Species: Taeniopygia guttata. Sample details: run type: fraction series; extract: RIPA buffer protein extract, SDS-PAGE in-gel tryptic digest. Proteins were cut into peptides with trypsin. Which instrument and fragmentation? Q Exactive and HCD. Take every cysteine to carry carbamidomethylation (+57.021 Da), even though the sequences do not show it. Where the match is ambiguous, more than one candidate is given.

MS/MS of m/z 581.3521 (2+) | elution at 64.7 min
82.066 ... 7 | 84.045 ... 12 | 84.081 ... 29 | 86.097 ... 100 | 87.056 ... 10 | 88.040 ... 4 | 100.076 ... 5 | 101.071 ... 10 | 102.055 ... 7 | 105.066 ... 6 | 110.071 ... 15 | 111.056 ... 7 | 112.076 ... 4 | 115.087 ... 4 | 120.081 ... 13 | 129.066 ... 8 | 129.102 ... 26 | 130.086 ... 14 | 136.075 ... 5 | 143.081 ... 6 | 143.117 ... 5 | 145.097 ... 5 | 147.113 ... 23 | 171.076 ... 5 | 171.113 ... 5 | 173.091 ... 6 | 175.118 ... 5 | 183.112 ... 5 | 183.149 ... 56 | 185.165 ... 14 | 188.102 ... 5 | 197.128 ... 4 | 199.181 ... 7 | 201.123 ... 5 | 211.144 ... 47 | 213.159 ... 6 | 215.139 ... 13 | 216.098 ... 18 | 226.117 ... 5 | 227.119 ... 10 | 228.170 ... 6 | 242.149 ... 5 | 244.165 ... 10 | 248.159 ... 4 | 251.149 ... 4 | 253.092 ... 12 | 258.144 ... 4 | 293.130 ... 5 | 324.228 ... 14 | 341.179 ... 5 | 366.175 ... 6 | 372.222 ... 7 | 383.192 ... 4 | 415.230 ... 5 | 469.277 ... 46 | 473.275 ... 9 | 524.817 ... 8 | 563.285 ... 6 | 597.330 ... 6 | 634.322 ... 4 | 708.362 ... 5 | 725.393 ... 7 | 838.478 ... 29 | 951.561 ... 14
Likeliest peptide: LPILQQPPQK
Confidence: confident, 99%
Alternatives: none close
Mass error: -1.8 ppm | Cleavages seen: 7 of 9 | Source protein: Perilipin 4 (LOC115490839, A0A674HUC0) | Residues: 361-370 | Organism: Taeniopygia guttata | Precursor neutral mass: 1160.690 Da | Residues whose order the peaks leave open: L1-P2, P8-Q9
Annotated peaks: 84.045 [imm. Q-NH3], 84.081 [imm. K-NH3], 86.097 [imm. L/I], 101.071 [imm. Q], 129.102 [y1-H2O], 130.086 [y1-NH3], 147.113 [y1], 183.149 [a2], 211.144 [b2], 226.117 [int(QP)], 242.149 [int(LQ)], 258.144 [y2-NH3], 324.228 [b3], 372.222 [y3], 469.277 [y4], 597.330 [y5], 708.362 [y6-NH3], 725.393 [y6], 838.478 [y7], 951.561 [y8]